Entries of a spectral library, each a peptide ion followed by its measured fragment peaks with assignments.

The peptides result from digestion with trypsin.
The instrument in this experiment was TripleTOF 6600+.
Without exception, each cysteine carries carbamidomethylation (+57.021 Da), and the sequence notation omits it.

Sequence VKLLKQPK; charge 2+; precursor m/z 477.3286
129.10 11 y1-H2O+
226.16 1
228.17 3 b2+
244.17 2 y2+
264.07 1
270.19 1
341.26 3 b3+
343.14 2
355.19 1 y3-NH3+
370.12 3
372.23 3 y3+
427.79 3 y7++
468.29 5
487.66 1
500.32 1 y4+
516.26 1
582.45 3
597.28 3
613.39 7 y5+
655.19 1
691.31 1
692.48 1 b6-H2O+
708.47 2
710.48 1
726.49 17 y6+
953.65 100 prec+
Reliability: 99%

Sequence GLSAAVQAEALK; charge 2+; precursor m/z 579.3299
130.08 3
143.08 3
143.12 45 a2+
147.11 10 y1+
159.08 9 internal SA
171.11 30 b2+
176.02 3
186.09 4
230.11 8
240.13 9 b3-H2O+
258.15 22 b3+
260.20 5 y2+
266.15 5
269.12 5
273.12 4
283.18 9
287.14 7
301.19 5 a4+
311.17 33 b4-H2O+
329.18 12 b4+
331.23 11 y3+
368.19 7
372.23 8
382.21 9 b5-H2O+
400.22 16 b5+
442.26 4
455.30 5
456.81 7
457.31 4
460.27 12 y4+
461.73 4
471.29 4
481.27 8 b6-H2O+
499.27 7
531.31 23 y5+
568.38 5
572.84 5
642.33 6 y6-NH3+
659.37 56 y6+
713.43 4
726.44 3
758.44 100 y7+
790.41 7
809.43 3 b9-H2O+
812.44 3 y8-NH3+
829.48 89 y8+
841.48 4
898.47 3 b10+
900.51 42 y9+
930.49 2
937.48 3
947.43 1
969.54 7 y10-H2O+
970.52 2 y10-NH3+
970.58 1
987.55 72 y10+
987.56 12
993.52 2 b11-H2O+
1011.51 1
1011.56 2 b11+
1139.63 18
1157.65 21 prec+
1435.73 3
Reliability: 99%

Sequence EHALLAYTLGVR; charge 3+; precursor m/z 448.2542
129.10 4
136.08 84 Imm-Y
143.12 4
157.13 4
159.09 4
175.12 12 y1+
185.13 6 internal AL
187.15 15 internal TL-CO
207.12 6
215.14 4 internal TL
247.11 5
249.10 5 b2-H2O+
267.11 5 b2+
274.19 7 y2+
331.21 100 y3+
338.15 15 b3+
342.02 15
343.02 20
344.02 38
345.71 5
354.71 6 y6++
432.09 26
433.21 6 b4-H2O+
436.25 9
436.58 19
441.73 5
442.59 1
444.30 86 y4+
451.23 14 b4+
483.78 5
522.26 11
545.34 5 y5+
545.34 85
546.30 12 b5-H2O+
564.32 35 b5+
590.33 4
607.35 6 y11++
611.28 4
612.29 5
617.35 8 b6-H2O+
635.35 78 b6+
685.34 6
690.40 12 y6-H2O+
708.41 32 y6+
709.42 5
718.38 4
770.42 7 a7+
779.45 7 y7+
780.43 5
786.38 3
798.42 39 b7+
853.47 2
855.45 3
863.39 2
863.45 2
874.51 4 y8-H2O+
881.45 10 b8-H2O+
881.46 24
899.47 30 b8+
900.46 3
1324.74 17
Reliability: 99%